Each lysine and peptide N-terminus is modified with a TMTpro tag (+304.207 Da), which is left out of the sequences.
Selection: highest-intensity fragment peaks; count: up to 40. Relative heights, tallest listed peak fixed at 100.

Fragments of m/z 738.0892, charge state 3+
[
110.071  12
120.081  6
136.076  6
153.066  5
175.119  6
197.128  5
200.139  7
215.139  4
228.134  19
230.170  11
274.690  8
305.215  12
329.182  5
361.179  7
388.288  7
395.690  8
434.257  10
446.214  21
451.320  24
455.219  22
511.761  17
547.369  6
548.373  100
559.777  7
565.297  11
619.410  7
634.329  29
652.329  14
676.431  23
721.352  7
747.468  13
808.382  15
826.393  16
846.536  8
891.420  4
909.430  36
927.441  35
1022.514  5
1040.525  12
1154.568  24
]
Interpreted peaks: {"548.373": "y2", "909.430": "b6-H2O", "927.441": "b6", "1154.568": "b8", "451.320": "y1", "676.431": "y4", "228.134": "int LN", "826.393": "b5", "808.382": "b5-H2O", "652.329": "b3", "747.468": "y5", "1040.525": "b7", "305.215": "tag ion", "565.297": "b2", "434.257": "b1", "846.536": "y6", "274.690": "y2(2+)", "619.410": "y3", "200.139": "int LN-CO", "721.352": "b4-H2O", "329.182": "int TLN", "1022.514": "b7-H2O", "197.128": "int TL-H2O", "215.139": "int TL"}
Peptide call: EMSSSTLNLVVAGAPK (prob. 99%)
Elemental formula: C84[13C]14H168N20[15N]4O30S; Theoretical neutral mass: 2211.2430 Da; Precursor error: +1.3 ppm; Intensity explained: 71%; Bond coverage: 13 of 15; Source protein: Polyribonucleotide nucleotidyltransferase 1, mitochondrial (PNPT1, Q8TCS8); Protein's organism: Homo sapiens; Neutral mass: 2211.246 Da; Order taken from the database: L9-V10

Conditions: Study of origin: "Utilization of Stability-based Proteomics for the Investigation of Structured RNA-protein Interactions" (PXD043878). Source organism: Homo sapiens. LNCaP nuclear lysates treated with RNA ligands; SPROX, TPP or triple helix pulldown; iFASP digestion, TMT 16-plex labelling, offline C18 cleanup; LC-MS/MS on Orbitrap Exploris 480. Sample details: strain: LNCaP; material: nuclear lysate. Digestion protease: trypsin. These are HCD spectra acquired on Orbitrap Exploris 480.